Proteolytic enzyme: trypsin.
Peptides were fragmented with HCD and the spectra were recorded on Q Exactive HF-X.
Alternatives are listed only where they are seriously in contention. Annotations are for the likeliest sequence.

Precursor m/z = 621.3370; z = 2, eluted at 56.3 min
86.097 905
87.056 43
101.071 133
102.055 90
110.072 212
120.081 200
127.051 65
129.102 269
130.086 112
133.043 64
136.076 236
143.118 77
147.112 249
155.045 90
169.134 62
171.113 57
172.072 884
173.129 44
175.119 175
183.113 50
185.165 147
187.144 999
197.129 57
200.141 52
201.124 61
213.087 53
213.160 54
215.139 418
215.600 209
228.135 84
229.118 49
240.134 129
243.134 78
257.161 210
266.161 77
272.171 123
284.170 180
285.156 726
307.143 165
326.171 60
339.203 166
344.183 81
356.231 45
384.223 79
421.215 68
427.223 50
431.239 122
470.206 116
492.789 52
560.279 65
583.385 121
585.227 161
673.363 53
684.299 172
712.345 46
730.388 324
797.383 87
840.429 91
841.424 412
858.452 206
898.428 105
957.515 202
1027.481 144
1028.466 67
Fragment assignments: 147.112 y1, 284.170 y2, 431.239 y3, 560.279 y4, 673.363 y5, 730.388 y6, 858.452 y7, 957.515 y8, 172.072 b2, 285.156 b3, 384.223 b4, 129.102 y1-H2O, 130.086 y1-NH3, 266.161 y2-H2O, 840.429 y7-H2O, 841.424 y7-NH3, 421.215 y7-NH3++, 155.045 b2-NH3, 257.161 a3, 356.231 a4, 143.118 int. GL-CO, 171.113 int. GL, 185.165 int. LV-CO, 200.141 int. NL-CO, 213.160 int. LV, 215.139 int. LE-CO, 228.135 int. NL, 243.134 int. LE, 86.097 imm. L/I, 87.056 imm. N, 101.071 imm. Q, 102.055 imm. E, 110.072 imm. H, 120.081 imm. F
Top candidate: GNLVQGLEFHK, probability 99%
Modified residues: none
Chemical formula: C56H88N16O16
Theoretical neutral mass: 1240.6564 Da
Intensity explained: 64%
Bonds covered: 9 of 10
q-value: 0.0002
Precursor neutral mass: 1240.659 Da